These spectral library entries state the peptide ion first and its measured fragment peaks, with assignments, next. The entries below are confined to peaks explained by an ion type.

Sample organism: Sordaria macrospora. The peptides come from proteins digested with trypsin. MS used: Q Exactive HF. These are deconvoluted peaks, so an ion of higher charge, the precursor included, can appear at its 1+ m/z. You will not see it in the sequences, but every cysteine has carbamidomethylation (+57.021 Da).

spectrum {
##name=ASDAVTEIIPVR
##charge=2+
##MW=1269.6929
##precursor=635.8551
827.499 = 100 (y7)
274.104 = 69 (b3)
175.119 = 61 (y1)
371.241 = 51 (y3)
345.139 = 22 (b4)
484.322 = 21 (y4)
256.093 = 19 (b3-18)
159.077 = 17 (b2)
197.128 = 16 (int(PV))
597.402 = 14 (y5)
102.056 = 14 (imm(E))
187.071 = 12 (int(DA))
317.147 = 11 (a4)
926.567 = 11 (y8)
726.445 = 10 (y6)
}
How sure: near certain, 99%